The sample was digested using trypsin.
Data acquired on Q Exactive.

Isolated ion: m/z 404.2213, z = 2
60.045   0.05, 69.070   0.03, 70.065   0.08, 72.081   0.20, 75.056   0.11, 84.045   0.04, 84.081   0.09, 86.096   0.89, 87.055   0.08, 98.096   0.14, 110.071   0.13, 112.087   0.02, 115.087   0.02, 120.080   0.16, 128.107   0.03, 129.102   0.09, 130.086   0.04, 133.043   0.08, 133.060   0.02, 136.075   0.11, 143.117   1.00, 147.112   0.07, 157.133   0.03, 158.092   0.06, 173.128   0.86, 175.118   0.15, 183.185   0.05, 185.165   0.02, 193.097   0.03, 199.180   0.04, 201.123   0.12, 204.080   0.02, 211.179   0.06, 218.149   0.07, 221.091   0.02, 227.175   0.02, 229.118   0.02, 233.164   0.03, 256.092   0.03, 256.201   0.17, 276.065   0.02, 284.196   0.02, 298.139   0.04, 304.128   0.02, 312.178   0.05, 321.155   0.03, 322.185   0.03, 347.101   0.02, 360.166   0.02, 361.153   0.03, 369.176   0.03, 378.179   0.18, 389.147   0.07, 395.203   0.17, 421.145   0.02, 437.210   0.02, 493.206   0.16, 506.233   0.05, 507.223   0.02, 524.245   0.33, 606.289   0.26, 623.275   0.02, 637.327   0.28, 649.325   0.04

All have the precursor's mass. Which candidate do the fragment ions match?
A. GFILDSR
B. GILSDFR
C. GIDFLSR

Choice B, GILSDFR.

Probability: 98%
Fragment matches:
mz,ion
60.045,Imm-S
86.096,Imm-L/I
112.087,Imm-R-NH3
120.080,Imm-F
143.117,a2
158.092,y1-NH3
173.128,int. LS-CO
175.118,y1
199.180,int. IL-CO
201.123,int. LS
227.175,int. IL
256.201,a3
284.196,b3
322.185,y2
437.210,y3
506.233,y4-H2O
507.223,y4-NH3
524.245,y4
637.327,y5